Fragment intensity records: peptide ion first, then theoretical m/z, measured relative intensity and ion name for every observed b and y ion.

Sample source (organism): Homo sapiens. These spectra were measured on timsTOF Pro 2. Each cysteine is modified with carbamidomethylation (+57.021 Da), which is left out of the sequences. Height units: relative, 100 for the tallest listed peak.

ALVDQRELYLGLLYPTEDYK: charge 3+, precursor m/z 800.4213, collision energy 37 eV
1) '284.197' '26' <b3>
2) '310.176' '24' <y2>
3) '328.150' '21' <y5^2+>
4) '376.677' '40' <y6^2+>
5) '425.203' '25' <y3>
6) '458.208' '14' <y7^2+>
7) '463.259' '48' <b8^2+>
8) '544.790' '32' <b9^2+>
9) '554.246' '26' <y4>
10) '599.803' '21' <y10^2+>
11) '601.332' '39' <b10^2+>
12) '629.843' '66' <b11^2+>
13) '655.293' '19' <y5>
14) '656.345' '15' <y11^2+>
15) '683.383' '31' <b6>
16) '686.385' '31' <b12^2+>
17) '742.927' '45' <b13^2+>
18) '752.346' '98' <y6>
19) '794.419' '41' <y13^2+>
20) '812.426' '18' <b7>
21) '915.409' '100' <y7>
22) '925.510' '24' <b8>
23) '1001.020' '9' <y16^2+>
24) '1028.494' '26' <y8>
25) '1088.573' '27' <b9>
26) '1108.068' '29' <y18^2+>
27) '1141.578' '18' <y9>
28) '1198.599' '25' <y10>
29) '1201.658' '14' <b10>
30) '1258.679' '25' <b11>
31) '1311.683' '13' <y11>
32) '1371.763' '16' <b12>
33) '1474.746' '18' <y12>

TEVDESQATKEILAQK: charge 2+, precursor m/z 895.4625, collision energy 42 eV
1) '275.171' '74' <y2>
2) '346.208' '81' <y3>
3) '459.293' '62' <y4>
4) '572.377' '100' <y5>
5) '574.235' '57' <b5>
6) '701.419' '79' <y6>
7) '860.363' '48' <b8>
8) '1001.599' '71' <y9>
9) '1129.658' '51' <y10>
10) '1216.690' '46' <y11>
11) '1218.548' '31' <b11>
12) '1444.717' '71' <b13>

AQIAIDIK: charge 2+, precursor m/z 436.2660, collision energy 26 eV
1) '260.197' '21' <y2>
2) '375.224' '48' <y3>
3) '488.308' '37' <y4>
4) '559.345' '100' <y5>
5) '672.429' '86' <y6>
6) '800.488' '26' <y7>

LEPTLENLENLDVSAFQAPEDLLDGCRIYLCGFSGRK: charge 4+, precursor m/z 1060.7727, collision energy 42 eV
1) '243.134' '23' <b2>
2) '441.234' '44' <b4>
3) '554.318' '100' <b5>
4) '683.361' '58' <b6>
5) '797.404' '51' <b7>
6) '844.903' '100' <y14^2+>
7) '910.488' '58' <b8>
8) '924.472' '43' <y8>
9) '1015.501' '74' <y17^2+>
10) '1128.549' '68' <y19^2+>
11) '1153.573' '41' <b10>
12) '1164.067' '97' <y20^2+>
13) '1266.658' '60' <b11>
14) '1301.631' '48' <y22^2+>
15) '1380.665' '85' <y24^2+>
16) '1381.685' '47' <b12>
17) '1430.199' '65' <y25^2+>
18) '1480.753' '70' <b13>
19) '1516.751' '68' <y12>